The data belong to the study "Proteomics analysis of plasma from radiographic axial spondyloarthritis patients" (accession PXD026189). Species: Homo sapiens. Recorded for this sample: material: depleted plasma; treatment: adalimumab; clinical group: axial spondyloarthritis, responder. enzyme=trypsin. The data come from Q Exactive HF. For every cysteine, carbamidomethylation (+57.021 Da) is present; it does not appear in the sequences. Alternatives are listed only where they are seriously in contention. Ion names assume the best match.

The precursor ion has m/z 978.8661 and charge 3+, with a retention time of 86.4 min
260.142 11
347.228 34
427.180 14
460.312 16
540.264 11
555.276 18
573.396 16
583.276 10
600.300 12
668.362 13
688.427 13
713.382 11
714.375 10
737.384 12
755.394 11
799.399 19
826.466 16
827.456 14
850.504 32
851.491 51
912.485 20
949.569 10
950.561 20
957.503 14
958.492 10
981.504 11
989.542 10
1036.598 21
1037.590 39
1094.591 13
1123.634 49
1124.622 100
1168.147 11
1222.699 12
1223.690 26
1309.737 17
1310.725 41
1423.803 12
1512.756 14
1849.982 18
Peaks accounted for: [(347.228, "y3 +TVK"), (460.312, "y4 +L"), (573.396, "y5 +L"), (688.427, "y6 +N[+0.9840]"), (851.491, "y7 +Y"), (950.561, "y8 +V"), (1037.590, "y9 +S"), (1124.622, "y10 +S"), (1223.690, "y11 +V"), (1310.725, "y12 +S"), (1423.803, "y13 +L"), (1849.982, "y17"), (989.542, "y18++ +K"), (1168.147, "y21++ +LLM"), (600.300, "b6"), (713.382, "b7 +L"), (826.466, "b8 +L"), (957.503, "b9 +M"), (583.276, "b6-NH3"), (260.142, "int MK"), (427.180, "int PEAE"), (540.264, "int PEAEL")]
Leading candidate: AVDQSVLLMKPEAELSVSSVYN[+0.9840]LLTVK
P(correct): 0.99
Mods: deamidation on N22 | Monoisotopic mass: 2933.5671 Da | Share of listed intensity explained: 62% | Observed mass: 2933.576 Da